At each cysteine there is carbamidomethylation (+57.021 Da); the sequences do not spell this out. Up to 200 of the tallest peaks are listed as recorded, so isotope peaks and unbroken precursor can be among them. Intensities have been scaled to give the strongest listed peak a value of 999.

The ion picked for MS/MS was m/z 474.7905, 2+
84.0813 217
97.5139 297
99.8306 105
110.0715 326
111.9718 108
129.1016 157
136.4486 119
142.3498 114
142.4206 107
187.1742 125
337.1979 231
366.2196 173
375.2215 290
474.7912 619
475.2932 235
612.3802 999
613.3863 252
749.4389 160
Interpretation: KAHPVLQR, 0.90
Modifications: none | Calculated mass: 947.5665 Da | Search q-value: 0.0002 | Protein: Transketolase-like pyrimidine-binding domain-containing protein (ECC02_003655, A0A7J6YAD1) | Location: 608-615 | Organism: Trypanosoma cruzi | Neutral mass: 947.566 Da | Residues the ladder does not order: K1-A2, P4-R8
Marked peaks: 612.3802 = y5, 749.4389 = y6, 375.2215 = y6 2+, 337.1979 = b3, 474.7912 = precursor 2+, 84.0813 = K-NH3 immonium, 110.0715 = H immonium, 475.2932 = precursor 2+ M+1, 613.3863 = y5 M+1

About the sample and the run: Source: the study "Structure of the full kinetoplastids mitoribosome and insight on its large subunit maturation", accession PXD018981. Species in the dataset: Leishmania tarentolae and Trypanosoma cruzi cruzi. Protein digestion was performed with trypsin. The measurements were made on Q Exactive.